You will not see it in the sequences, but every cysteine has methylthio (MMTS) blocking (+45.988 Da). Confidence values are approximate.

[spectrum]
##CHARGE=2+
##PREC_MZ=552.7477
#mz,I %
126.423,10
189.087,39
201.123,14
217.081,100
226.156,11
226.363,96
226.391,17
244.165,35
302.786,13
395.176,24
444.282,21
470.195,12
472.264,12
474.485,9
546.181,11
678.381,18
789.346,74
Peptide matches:
1. SEVPCAPMPK (probable)
Modifications: only the fixed ones
Chemical formula: C46H77N11O14S3
Matched intensity: 57%
Cleavages seen: 4 of 9
Source protein: Ribonucleases P/MRP protein subunit POP1 (POP1, Q99575)
Position in protein: 741-750
Protein's organism: Homo sapiens
Precursor neutral mass: 1103.481 Da
Residues whose order the peaks leave open: S1-E2, P4-A6, P7-M8, P9-K10
Annotation:
y_2 244.165
y_4 472.264
y_7 789.346
y_7 2+ 395.176
b_2 217.081
y_2-H2O 226.156
a_2 189.087

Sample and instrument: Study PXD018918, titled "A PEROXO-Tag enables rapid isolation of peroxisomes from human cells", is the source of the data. Sample organism: Homo sapiens. The sample: strain: HEK293T; material: whole-cell lysate; extract: none (whole-cell digest); pool: Control-PEROXO and HA-PEROXO cells combined, high pH fractionated. Enzymatic digestion was performed using trypsin. For these measurements the instrument was Q Exactive HF-X.